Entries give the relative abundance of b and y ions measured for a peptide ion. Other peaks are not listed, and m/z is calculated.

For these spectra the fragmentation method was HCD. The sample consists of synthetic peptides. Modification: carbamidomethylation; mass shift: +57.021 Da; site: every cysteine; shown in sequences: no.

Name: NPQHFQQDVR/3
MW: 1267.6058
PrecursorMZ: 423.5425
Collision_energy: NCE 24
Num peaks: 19
175.1190 9 y1+
212.1030 4 b2+
259.1401 8 y4++
274.1874 100 y2+
312.6481 3 b5++
323.1694 4 y5++
376.6774 3 b6++
389.2143 46 y3+
396.7036 12 y6++
465.2330 18 y7++
477.2205 3 b4+
498.2201 4 b8++
517.2729 61 y4+
529.2623 8 y8++
577.7887 59 y9++
624.2889 4 b5+
645.3315 12 y5+
792.3999 9 y6+
929.4588 7 y7+

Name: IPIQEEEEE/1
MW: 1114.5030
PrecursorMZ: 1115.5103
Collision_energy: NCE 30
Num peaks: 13
148.0604 9 y1+
211.1441 100 b2+
277.1030 15 y2+
324.2282 26 b3+
406.1456 7 y3+
452.2867 83 b4+
535.1882 8 y4+
581.3293 80 b5+
710.3719 75 b6+
792.2894 31 y6+
839.4146 68 b7+
968.4571 43 b8+
1002.4262 60 y8+

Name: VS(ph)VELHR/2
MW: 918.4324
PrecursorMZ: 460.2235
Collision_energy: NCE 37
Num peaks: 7
175.1190 80 y1+
267.0740 3 b2+
277.6559 6 y4++
312.1779 45 y2+
425.2619 79 y3+
554.3045 100 y4+
653.3729 20 y5+

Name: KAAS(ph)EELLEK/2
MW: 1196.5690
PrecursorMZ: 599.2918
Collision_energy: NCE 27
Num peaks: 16
147.1128 100 y1+
200.1394 32 b2+
271.1765 19 b3+
276.1554 83 y2+
389.2395 47 y3+
461.7177 2 b8++
502.3235 38 y4+
567.2174 9 b5+
631.3661 21 y5+
760.4087 32 y6+
809.3441 51 b7+
922.4282 51 b8+
927.4070 19 y7+
998.4442 17 y8+
1051.4707 45 b9+
1069.4813 57 y9+

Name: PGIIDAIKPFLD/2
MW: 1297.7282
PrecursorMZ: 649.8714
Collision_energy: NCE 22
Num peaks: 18
134.0448 19 y1+
155.0815 34 b2+
247.1288 25 y2+
268.1656 93 b3+
381.2496 78 b4+
491.2500 55 y4+
496.2766 58 b5+
567.3137 32 b6+
583.3526 34 b11++
619.3450 65 y5+
680.3978 77 b7+
732.4291 31 y6+
803.4662 49 y7+
808.4927 36 b8+
918.4931 100 y8+
1031.5771 66 y9+
1052.6139 10 b10+
1201.6827 13 y11+

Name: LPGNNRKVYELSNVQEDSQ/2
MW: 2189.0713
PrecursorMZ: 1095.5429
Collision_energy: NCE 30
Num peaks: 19
147.0764 19 y1+
234.1084 29 y2+
606.2366 48 y5+
743.3940 29 b13++
780.4475 14 b7+
792.9283 48 b14++
856.9576 62 b15++
879.5159 33 b8+
921.4789 52 b16++
978.9923 100 b17++
990.4745 43 y17++
1022.5084 43 b18++
1039.0009 52 y18++
1042.5792 19 b9+
1171.6218 43 b10+
1284.7059 38 b11+
1371.7379 14 b12+
1485.7809 19 b13+
1584.8492 24 b14+

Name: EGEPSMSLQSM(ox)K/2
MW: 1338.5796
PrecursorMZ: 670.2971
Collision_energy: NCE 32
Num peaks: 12
147.1128 10 y1+
187.0713 27 b2+
294.1482 8 y2+
316.1139 11 b3+
381.1802 26 y3+
509.2388 15 y4+
512.7437 100 y9++
622.3229 15 y5+
709.3549 41 y6+
840.3954 30 y7+
927.4274 40 y8+
1024.4802 63 y9+

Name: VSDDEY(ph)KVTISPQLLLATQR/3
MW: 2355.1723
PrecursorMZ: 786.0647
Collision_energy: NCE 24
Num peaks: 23
175.1190 3 y1+
303.1775 3 y2+
404.2252 12 y3+
475.2623 31 y4+
520.3166 100 y9++
559.2261 5 b9++
563.8326 26 y10++
588.3464 32 y5+
659.2841 14 b11++
701.4304 37 y6+
771.8398 19 b13++
814.5145 12 y7+
828.3818 18 b14++
884.9239 6 b15++
942.5731 5 y8+
1016.3972 5 b8+
1039.6259 29 y9+
1085.5432 22 y18++
1117.4449 7 b9+
1126.6578 14 y10+
1129.0592 6 y19++
1230.5289 24 b10+
1317.5610 25 b11+

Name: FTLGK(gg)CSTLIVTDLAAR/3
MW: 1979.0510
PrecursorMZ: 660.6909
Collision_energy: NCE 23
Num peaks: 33
175.1190 2 y1+
246.1561 6 y2+
249.1234 10 b2+
317.1932 8 y3+
323.6796 3 y6++
373.2138 8 y7++
419.2289 1 b4+
429.7558 9 y8++
430.2773 9 y4+
486.2979 3 y9++
505.2422 4 b8++
545.3042 28 y5+
561.7842 26 b9++
618.3263 29 b10++
646.3519 86 y6+
660.3530 100 y12++
661.3668 39 b5+
667.8605 16 b11++
718.3843 7 b12++
745.4203 84 y7+
775.8978 5 b13++
809.9327 12 y14++
821.3975 3 b6+
832.4398 2 b14++
858.5043 37 y8+
866.4747 26 y15++
908.4294 2 b7+
916.9986 4 y16++
971.5884 5 y9+
1009.4771 8 b8+
1122.5612 26 b9+
1235.6453 13 b10+
1334.7137 2 b11+

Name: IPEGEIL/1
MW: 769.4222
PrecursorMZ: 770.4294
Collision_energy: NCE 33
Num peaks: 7
211.1441 15 b2+
245.1860 4 y2+
340.1867 13 b3+
397.2082 9 b4+
526.2507 100 b5+
639.3348 31 b6+
657.3454 54 y6+

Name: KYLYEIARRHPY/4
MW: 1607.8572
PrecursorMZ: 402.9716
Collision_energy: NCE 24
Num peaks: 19
182.0812 7 y1+
279.1339 18 y2+
292.1656 7 b2+
304.8436 5 y7+++
347.8578 2 y8+++
400.2197 28 y6++
402.2122 6 y9+++
405.2496 34 b3+
439.9069 2 y10+++
444.2508 13 b10+++
456.7617 87 y7++
476.6017 2 b11+++
494.2614 3 y11+++
521.2831 100 y8++
568.3130 15 b4+
597.3431 5 b9++
602.8147 36 y9++
659.3568 5 y10++
697.3555 4 b5+

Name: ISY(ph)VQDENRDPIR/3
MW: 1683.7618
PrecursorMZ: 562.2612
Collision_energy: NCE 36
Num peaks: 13
175.1190 25 y1+
201.1234 7 b2+
385.2558 100 y3+
385.7170 5 y6++
444.1530 3 b3+
450.2383 19 y7++
500.2827 3 y4+
507.7518 9 y8++
571.7811 11 y9++
621.3153 19 y10++
742.8301 14 y11++
786.3461 52 y12++
1397.5732 2 b11+

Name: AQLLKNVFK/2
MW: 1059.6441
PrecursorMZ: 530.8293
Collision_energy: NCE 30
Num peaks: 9
147.1128 13 y1+
200.1030 88 b2+
313.1870 24 b3+
426.2711 2 b4+
431.2815 10 y7++
495.3108 11 y8++
635.3875 28 y5+
748.4716 51 y6+
861.5557 100 y7+

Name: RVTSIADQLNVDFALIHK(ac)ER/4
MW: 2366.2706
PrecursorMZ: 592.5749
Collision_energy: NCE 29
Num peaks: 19
175.1190 10 y1+
304.1616 8 y2+
372.2060 12 b7++
444.2565 25 b4+
528.3035 22 y8++
557.3406 68 b5+
585.8170 74 y9++
611.3260 56 y4+
628.3777 64 b6+
635.3511 46 y10++
692.3726 100 y11++
724.4100 41 y5+
743.4046 43 b7+
748.9146 38 y12++
837.4941 22 y6+
871.4632 69 b8+
908.5312 23 y7+
1055.5996 7 y8+
1170.6266 10 y9+